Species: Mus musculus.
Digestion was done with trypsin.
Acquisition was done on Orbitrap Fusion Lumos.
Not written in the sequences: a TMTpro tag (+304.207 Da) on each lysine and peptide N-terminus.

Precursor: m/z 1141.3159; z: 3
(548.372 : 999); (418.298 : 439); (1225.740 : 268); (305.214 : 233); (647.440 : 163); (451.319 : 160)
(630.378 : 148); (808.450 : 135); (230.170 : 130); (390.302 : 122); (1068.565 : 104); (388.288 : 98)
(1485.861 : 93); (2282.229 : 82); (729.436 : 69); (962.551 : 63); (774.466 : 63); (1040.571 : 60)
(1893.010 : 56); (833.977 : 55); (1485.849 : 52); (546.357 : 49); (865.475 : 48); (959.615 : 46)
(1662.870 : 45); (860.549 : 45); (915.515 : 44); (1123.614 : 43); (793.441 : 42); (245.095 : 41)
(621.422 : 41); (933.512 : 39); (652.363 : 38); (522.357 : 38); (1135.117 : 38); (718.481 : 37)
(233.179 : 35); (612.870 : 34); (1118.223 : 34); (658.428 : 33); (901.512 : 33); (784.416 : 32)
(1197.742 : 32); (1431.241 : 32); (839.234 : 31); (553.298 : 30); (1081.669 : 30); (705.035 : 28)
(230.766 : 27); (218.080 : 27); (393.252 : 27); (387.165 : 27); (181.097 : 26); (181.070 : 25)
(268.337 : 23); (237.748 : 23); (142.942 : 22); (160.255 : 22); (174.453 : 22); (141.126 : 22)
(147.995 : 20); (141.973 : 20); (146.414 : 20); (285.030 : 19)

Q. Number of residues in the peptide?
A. Its length is 22 residues.

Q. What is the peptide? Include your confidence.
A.
1) LPDYKPYPM(+15.99)YPATTSLVNVVPK	0.99

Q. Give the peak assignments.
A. y2 548.372, b1 418.298, b5 1225.740, whole tag 305.214, y3 647.440, y1 451.319, b3 630.378, PDYK internal 808.450, a1 390.302, PDYKPY internal 1068.565, b7 1485.861, b10 1893.010, b9^2 865.475, y6 959.615, y5 860.549, b4 793.441, PM(+15.99) internal 245.095, a5 1197.742

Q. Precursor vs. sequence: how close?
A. Theory gives m/z 1141.3136; the error is then +2.0 ppm.